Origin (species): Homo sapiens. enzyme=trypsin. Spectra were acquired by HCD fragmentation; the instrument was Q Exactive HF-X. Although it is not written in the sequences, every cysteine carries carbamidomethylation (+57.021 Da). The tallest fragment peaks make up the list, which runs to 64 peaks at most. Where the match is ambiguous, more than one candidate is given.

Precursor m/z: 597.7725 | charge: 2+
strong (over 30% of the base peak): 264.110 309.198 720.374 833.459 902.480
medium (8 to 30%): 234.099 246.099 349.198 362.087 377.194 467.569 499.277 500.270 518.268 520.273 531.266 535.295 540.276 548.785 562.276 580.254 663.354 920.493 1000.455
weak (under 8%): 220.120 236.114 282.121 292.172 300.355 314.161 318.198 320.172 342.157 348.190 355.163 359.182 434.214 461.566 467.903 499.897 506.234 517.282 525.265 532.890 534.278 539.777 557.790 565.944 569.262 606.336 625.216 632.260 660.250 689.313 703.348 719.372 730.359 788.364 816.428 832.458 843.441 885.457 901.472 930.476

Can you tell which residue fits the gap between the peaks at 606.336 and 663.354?
Subtraction gives 57.018, which matches the residue mass of glycine (G) (57.021).

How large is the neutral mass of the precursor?
Applying (m/z − 1.00728) × 2 yields 1193.530 Da.

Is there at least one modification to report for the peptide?
Yes, the peptide has phosphorylation on S3 and a heavy SILAC label on R11.

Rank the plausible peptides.
GHS[Phospho]IGGAPEQR[Label:13C(6)]
Chance of being right: 99%

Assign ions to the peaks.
{"y(2)": 309.20, "y(4)": 535.30, "y(5)": 606.34, "y(6)": 663.35, "y(7)": 720.37, "y(8)": 833.46, "y(9)": 1000.46, "y(10)++": 569.26, "b(3)": 362.09, "b(7)": 660.25, "y(2)-NH3": 292.17, "y(4)-H2O": 517.28, "y(4)-NH3": 518.27, "y(7)-NH3": 703.35, "y(8)-NH3": 816.43, "y(9)-H3PO4": 902.48, "y(10)-H3PO4++": 520.27, "b(3)-H3PO4": 264.11, "b(4)-H3PO4": 377.19, "b(5)-H3PO4": 434.21, "b(7)-H3PO4": 562.28, "b(9)-H3PO4": 788.36, "a(7)": 632.26, "precursor-H3PO4++": 548.79, "PEQ internal": 355.16}

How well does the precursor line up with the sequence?
We calculate m/z 597.7716, so the error is +1.6 ppm.